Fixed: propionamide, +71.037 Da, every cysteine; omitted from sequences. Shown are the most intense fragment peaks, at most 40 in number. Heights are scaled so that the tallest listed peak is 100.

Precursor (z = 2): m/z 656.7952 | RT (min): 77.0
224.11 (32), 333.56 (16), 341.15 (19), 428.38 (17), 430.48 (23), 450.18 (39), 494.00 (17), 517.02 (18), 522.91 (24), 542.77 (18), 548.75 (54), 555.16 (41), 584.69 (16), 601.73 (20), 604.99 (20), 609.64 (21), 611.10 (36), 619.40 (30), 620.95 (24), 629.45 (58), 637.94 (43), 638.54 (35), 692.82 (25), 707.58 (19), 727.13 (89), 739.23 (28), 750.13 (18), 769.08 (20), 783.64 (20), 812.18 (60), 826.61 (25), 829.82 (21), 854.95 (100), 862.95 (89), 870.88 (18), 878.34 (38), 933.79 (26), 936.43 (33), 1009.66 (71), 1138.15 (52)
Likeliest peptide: DTSMGEEIFQR
P(correct): 0.99
Chemical formula: C54H85N15O21S | Mass error: -0.5 ppm | Share of listed intensity explained: 22% | Backbone bonds with an ion: 7 of 10 | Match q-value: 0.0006 | Source protein: Ornithine carbamoyltransferase (Defa_06400, A0ABQ0E690) | Position in protein: 281-291 | Protein's organism: Desulfovibrio falkowii | Residues the ladder does not order: D1-T2, G5-E6, F9-Q10
Fragment annotation: 450.18 -> y3 | 548.75 -> y9++ | 620.95 -> b6 | 750.13 -> b7 | 878.34 -> y7 | 1009.66 -> y8 | 1138.15 -> b10

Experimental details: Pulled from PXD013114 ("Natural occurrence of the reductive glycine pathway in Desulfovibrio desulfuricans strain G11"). In terms of species, the sample is from Desulfovibrio falkowii. Sample conditions: strain: G11 (DSM 7057); material: cells; medium: heterotrophic (acetate/H2/CO2/sulphate); time: late exponential phase. Enzymatic digestion was performed using trypsin. Fragmentation by CID; spectra measured on LTQ Orbitrap. Expect fragment mass errors of up to 0.5 m/z.